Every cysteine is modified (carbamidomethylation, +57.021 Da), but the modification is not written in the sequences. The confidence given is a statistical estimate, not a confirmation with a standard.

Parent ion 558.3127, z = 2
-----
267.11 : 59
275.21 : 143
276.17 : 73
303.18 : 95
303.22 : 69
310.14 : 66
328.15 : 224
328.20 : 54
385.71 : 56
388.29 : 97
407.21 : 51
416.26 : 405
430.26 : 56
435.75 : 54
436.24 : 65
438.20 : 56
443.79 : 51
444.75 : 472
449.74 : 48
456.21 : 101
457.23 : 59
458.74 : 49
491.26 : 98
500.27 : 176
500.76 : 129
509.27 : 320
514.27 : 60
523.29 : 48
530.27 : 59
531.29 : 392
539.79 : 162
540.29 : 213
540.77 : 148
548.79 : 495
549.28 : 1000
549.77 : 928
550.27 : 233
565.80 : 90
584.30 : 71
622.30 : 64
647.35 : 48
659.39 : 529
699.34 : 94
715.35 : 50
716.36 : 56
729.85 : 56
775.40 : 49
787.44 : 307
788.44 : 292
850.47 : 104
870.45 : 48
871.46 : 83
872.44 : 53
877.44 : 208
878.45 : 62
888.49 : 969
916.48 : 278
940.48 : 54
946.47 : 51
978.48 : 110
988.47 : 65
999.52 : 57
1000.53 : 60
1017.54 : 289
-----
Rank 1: AKQESVAVAGR (prob. 0.55)
Observed mass: 1114.611 Da
Assigned peaks: y7 (659.39) | y8 (788.44) | y9 (916.48) | y3 (303.18) | y8-H2O++ (385.71) | b3 (328.20) | y9-H2O++ (449.74)

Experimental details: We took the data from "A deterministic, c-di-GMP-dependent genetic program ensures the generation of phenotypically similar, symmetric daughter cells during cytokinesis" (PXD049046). The sample under study is from Myxococcus xanthus. Sample details: material: cells; treatment: biotin 100 µM and cephalexin 35 µg/ml; time: 4 h; medium: 1% CTT liquid medium; extract: streptavidin enrichment of biotinylated proteins, on-bead tryptic digest. Digestion protease: trypsin. Instrument: Orbitrap Exploris 480; fragmentation: HCD.